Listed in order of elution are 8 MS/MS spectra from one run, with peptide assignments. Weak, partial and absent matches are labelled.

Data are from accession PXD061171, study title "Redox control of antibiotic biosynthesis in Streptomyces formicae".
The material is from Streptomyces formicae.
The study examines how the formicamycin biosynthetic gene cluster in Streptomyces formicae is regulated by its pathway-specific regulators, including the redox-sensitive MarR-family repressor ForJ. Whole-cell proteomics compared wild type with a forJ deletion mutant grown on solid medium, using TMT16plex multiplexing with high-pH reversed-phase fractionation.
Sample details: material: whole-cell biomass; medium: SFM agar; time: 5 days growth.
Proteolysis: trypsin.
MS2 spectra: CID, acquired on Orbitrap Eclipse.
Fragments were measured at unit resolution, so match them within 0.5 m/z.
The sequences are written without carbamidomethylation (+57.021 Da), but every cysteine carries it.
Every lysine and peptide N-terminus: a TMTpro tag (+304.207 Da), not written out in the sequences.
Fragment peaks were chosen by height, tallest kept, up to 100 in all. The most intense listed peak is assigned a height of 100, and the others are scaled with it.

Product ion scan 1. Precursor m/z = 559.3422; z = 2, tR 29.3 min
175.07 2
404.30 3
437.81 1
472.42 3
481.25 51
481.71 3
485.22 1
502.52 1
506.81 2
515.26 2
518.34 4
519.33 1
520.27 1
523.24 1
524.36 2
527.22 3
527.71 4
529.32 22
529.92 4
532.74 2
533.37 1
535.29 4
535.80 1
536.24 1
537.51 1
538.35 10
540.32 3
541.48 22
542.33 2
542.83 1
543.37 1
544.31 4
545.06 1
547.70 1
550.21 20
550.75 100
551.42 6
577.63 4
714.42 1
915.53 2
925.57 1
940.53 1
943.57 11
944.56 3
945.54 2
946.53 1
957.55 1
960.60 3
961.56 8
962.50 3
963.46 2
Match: VRPGAASR (prob. 90%)
Identified fragments: b7++ at 472.42 | y6-H2O+ at 540.32 | y6-NH3+ at 541.48 | prec-H2O++ at 550.75 | b7+ at 943.57 | b7+ M+1 at 944.56

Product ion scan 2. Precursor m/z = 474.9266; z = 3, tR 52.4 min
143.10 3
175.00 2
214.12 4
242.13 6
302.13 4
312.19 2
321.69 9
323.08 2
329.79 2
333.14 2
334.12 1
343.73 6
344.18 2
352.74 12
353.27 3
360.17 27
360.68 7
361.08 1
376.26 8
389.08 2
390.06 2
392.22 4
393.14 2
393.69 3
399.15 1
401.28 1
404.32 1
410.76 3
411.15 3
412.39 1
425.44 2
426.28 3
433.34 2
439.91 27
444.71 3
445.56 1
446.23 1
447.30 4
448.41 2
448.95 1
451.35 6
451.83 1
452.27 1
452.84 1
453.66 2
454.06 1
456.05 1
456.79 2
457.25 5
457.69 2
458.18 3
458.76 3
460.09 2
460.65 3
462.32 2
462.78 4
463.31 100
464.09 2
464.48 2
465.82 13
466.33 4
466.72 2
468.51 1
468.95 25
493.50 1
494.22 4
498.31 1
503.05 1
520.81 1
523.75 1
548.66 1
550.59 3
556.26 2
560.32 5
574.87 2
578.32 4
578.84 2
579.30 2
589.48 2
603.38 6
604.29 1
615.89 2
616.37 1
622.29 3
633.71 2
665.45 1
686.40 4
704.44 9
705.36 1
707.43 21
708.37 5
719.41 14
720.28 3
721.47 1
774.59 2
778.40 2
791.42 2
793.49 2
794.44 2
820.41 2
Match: AVQTPQGFDR (prob. 99%)
Identified fragments: b4++ at 352.74 | y6++ at 360.17 | b1+ at 376.26 | y7++ at 410.76 | a2+ at 447.30 | prec-H2O+++ at 468.95 | y4+ at 494.22 | b3+ at 603.38 | b3+ M+1 at 604.29 | y5+ at 622.29 | b4-H2O+ at 686.40 | b4+ at 704.44 | b4+ M+1 at 705.36 | y6+ at 719.41 | y6+ M+1 at 720.28 | y7+ at 820.41

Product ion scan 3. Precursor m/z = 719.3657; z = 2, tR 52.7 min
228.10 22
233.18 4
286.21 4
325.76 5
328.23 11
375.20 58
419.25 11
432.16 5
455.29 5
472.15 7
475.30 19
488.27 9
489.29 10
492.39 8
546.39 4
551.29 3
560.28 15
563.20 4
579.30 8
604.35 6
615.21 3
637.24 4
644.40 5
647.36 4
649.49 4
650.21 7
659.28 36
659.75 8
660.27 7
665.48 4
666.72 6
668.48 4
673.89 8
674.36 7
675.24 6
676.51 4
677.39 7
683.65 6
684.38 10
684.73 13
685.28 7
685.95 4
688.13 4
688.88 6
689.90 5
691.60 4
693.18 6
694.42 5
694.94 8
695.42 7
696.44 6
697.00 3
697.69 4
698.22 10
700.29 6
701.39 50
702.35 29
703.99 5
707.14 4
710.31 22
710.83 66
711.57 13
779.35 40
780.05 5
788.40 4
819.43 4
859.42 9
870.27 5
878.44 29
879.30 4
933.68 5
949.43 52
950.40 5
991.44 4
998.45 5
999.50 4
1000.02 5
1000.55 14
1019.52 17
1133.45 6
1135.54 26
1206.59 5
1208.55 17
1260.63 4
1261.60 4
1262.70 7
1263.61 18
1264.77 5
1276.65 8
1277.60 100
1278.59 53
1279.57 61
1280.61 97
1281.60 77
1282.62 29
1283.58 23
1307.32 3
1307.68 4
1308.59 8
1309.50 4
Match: NCAEVAWQR (prob. 99%)
Identified fragments: y2-NH3+ at 286.21 | b1+ at 419.25 | y3+ at 489.29 | a2+ at 551.29 | y4+ at 560.28 | b2+ at 579.30 | y5+ at 659.28 | prec-H2O++ at 710.83 | b4+ at 779.35 | y6+ at 788.40 | y7+ at 859.42 | b5+ at 878.44 | b5+ M+1 at 879.30 | b6+ at 949.43 | b6+ M+1 at 950.40 | y8+ at 1019.52 | b7+ at 1135.54 | b8+ at 1263.61 | b8+ M+1 at 1264.77

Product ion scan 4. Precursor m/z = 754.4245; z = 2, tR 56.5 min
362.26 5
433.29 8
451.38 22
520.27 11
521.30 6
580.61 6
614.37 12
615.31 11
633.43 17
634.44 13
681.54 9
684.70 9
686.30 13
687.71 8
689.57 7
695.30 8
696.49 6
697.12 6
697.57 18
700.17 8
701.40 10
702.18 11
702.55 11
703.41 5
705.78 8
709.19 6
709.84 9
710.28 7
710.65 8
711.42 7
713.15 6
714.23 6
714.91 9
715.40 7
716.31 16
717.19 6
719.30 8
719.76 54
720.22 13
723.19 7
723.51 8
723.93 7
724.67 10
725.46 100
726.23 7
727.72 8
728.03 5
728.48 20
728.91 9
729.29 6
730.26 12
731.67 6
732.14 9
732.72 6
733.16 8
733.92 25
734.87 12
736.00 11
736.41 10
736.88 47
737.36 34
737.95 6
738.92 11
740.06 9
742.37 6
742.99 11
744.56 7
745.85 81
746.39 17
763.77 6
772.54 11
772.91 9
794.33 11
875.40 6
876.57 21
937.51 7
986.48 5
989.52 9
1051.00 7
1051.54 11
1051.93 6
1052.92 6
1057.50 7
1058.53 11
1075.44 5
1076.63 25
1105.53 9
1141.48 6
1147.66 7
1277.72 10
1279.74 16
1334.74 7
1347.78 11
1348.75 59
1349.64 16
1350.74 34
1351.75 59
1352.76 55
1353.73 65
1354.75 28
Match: GASICTYK (prob. 90%)
Identified fragments: b1+ at 362.26 | b2+ at 433.29 | y1+ at 451.38 | b3+ at 520.27 | y2+ at 614.37 | b4+ at 633.43 | y3+ at 715.40 | prec-H2O++ at 745.85 | y4+ at 875.40 | b6-H2O+ at 876.57 | y6-NH3+ at 1058.53 | y6+ at 1075.44

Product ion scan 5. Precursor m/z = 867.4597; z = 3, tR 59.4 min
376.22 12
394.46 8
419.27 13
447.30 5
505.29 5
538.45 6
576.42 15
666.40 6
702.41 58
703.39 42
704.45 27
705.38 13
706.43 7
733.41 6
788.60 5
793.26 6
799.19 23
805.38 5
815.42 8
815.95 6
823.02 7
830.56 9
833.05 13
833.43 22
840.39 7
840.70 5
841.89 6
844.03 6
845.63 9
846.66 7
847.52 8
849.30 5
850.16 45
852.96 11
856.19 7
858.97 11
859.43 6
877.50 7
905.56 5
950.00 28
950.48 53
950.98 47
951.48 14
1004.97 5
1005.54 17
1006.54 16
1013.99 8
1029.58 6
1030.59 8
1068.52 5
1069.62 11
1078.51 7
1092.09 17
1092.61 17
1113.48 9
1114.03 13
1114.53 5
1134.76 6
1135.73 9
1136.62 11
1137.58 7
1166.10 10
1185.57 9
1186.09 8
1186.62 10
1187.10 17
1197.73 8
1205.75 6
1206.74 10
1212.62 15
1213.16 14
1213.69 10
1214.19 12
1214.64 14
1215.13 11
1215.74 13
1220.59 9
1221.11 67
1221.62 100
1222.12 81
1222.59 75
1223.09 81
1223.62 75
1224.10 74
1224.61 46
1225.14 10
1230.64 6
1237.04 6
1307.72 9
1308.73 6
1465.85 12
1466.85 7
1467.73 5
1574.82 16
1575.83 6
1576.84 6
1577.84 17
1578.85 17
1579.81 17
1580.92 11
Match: AAEQTAEMGTTAKPGEFPR (prob. 90%)
Identified fragments: b1+ at 376.22 | y3+ at 419.27 | b2+ at 447.30 | b3+ at 576.42 | y6+ at 702.41 | b5+ at 805.38 | b6-NH3+ at 859.43 | b13++ at 950.48 | b7+ at 1005.54 | y18++ at 1113.48 | y7+ at 1134.76 | b8+ at 1136.62 | b8+ M+1 at 1137.58 | y8+ at 1205.75

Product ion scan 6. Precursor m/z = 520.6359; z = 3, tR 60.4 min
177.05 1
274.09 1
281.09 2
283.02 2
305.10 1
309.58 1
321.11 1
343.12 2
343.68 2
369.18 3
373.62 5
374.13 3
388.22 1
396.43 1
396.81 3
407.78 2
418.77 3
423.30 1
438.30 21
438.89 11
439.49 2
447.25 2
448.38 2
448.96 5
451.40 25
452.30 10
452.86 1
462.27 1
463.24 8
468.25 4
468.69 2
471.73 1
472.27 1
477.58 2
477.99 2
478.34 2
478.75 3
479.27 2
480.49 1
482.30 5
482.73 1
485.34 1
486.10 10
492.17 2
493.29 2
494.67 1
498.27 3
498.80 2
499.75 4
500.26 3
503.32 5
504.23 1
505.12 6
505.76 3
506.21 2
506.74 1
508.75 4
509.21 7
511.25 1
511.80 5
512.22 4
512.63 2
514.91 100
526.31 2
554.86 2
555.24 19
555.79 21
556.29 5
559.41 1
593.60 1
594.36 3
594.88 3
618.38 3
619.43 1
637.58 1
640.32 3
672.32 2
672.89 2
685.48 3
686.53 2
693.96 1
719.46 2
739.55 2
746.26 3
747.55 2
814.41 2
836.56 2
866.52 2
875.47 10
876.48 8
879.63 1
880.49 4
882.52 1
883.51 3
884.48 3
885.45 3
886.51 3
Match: EALQEYAK (prob. 90%)
Identified fragments: b5++ at 438.30 | y1+ at 451.40 | y1+ M+1 at 452.30 | prec-H2O+++ at 514.91 | b7++ at 555.79 | b3+ at 618.38 | b3+ M+1 at 619.43 | y3+ at 685.48 | y3+ M+1 at 686.53 | b5+ at 875.47

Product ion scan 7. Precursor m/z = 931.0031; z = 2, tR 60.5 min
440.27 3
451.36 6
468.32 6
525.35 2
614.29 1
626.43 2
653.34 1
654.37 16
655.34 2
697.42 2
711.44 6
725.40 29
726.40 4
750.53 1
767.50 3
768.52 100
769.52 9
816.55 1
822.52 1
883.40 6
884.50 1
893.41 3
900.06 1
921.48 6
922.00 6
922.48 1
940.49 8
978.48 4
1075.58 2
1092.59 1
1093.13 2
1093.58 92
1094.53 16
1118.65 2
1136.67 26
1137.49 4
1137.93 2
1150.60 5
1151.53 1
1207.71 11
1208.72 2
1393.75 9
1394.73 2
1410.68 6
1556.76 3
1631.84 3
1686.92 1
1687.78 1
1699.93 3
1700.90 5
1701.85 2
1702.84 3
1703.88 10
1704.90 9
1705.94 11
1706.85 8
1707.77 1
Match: YRERSPIEHVDR (prob. 35%); or none of these (prob. 65%)
Identified fragments: a1+ at 440.27 | b1+ at 468.32 | y11++ at 697.42 | a3+ at 725.40 | y6+ at 768.52 | y6+ M+1 at 769.52 | prec-H2O++ at 922.00 | b5-H2O+ at 978.48 | b6+ at 1093.58 | b6+ M+1 at 1094.53 | y11+ at 1393.75 | y11+ M+1 at 1394.73 | b11+ at 1686.92 | b11+ M+1 at 1687.78

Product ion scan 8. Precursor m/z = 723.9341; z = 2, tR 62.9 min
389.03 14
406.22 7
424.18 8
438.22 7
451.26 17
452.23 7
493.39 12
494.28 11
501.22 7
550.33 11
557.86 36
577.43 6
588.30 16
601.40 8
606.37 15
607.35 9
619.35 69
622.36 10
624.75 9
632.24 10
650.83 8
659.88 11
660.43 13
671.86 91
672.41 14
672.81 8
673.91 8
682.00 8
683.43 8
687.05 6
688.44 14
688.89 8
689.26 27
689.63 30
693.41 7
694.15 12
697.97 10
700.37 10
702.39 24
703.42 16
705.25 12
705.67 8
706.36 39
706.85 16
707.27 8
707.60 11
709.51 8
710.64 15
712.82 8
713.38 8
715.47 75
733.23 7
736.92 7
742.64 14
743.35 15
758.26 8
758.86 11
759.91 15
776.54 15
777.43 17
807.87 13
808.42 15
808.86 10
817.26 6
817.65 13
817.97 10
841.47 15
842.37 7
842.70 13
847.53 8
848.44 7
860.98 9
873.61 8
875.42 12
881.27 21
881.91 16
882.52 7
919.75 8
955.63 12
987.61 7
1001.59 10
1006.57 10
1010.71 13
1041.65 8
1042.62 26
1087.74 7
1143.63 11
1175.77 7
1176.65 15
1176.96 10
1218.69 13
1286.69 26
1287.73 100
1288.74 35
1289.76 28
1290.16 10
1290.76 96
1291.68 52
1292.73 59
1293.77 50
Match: TSIVAAASVAPR (prob. 90%)
Identified fragments: b1+ at 406.22 | y4-H2O+ at 424.18 | b2+ at 493.39 | b3-H2O+ at 588.30 | b3+ at 606.37 | b4+ at 705.25 | b5+ at 776.54 | y9+ at 841.47 | y9+ M+1 at 842.37 | b6+ at 847.53 | b8-H2O+ at 987.61 | y11+ at 1041.65 | b10+ at 1175.77